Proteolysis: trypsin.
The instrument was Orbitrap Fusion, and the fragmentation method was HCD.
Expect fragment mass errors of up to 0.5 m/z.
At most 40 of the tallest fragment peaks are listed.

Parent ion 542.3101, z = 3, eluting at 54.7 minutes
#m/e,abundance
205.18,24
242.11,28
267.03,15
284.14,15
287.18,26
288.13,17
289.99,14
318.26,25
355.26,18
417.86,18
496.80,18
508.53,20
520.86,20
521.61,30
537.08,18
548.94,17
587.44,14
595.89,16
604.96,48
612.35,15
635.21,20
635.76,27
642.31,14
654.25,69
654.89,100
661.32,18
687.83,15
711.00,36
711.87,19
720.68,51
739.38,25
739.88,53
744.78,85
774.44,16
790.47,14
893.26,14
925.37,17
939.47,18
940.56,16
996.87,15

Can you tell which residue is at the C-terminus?
Residue: arginine (R).

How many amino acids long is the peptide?
It contains 15 residues.

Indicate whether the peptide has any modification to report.
Yes, the following: oxidation on M1.

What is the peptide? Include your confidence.
M[Oxidation]GLVLRPAPSIGELR (fairly high, 95%)

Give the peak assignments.
mz,ion
654.89,y12^2
739.88,y14^2
604.96,y11^2 or b12^2
711.00,y13^2
318.26,b3
205.18,b2
939.47,y9
595.89,b12-H2O^2 or y11-H2O^2
587.44,y5

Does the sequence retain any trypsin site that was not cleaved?
None present.

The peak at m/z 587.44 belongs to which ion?
What appears at m/z 587.44 is y5, namely the last 5 residues (IGELR), charge 1+.

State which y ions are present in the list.
y5, y9, y12, y13 and y14.

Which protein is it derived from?
Alpha/beta-Hydrolases superfamily protein (At4g34310, F4JKN4), residues 1104 to 1118; the same sequence is also encoded elsewhere (other genes: 3).